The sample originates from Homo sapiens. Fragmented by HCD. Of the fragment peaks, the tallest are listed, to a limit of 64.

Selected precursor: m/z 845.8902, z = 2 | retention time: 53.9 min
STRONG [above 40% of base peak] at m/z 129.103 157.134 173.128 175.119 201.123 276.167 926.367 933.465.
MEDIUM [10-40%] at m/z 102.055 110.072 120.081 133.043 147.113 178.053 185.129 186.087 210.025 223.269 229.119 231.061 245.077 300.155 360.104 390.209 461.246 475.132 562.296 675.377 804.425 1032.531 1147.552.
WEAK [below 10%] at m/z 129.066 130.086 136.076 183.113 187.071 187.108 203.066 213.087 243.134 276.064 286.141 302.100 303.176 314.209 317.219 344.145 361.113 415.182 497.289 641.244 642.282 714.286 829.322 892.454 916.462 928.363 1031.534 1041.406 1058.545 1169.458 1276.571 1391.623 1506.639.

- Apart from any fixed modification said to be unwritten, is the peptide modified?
  Nope.

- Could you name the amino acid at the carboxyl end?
  The residue is arginine (R).

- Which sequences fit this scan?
  ALDDEDVEELTASQR (prob. 99%)

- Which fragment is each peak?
  imm(E) at 102.055 | a2 at 157.134 | y1 at 175.119 | b2 at 185.129 | internal LD-CO at 201.123 | internal DD-CO at 203.066 | internal LD at 229.119 | internal DD at 231.061 | internal EL at 243.134 | internal DE at 245.077 | b3 at 300.155 | y2 at 303.176 | internal LDD at 344.145 | internal DDE at 360.104 | y3 at 390.209 | b4 at 415.182 | y4 at 461.246 | internal DDED at 475.132 | y5 at 562.296 | b6-H2O at 641.244 | y6 at 675.377 | y7 at 804.425 | y8 at 933.465 | y9 at 1032.531 | y10 at 1147.552 | y12 at 1391.623 | y13 at 1506.639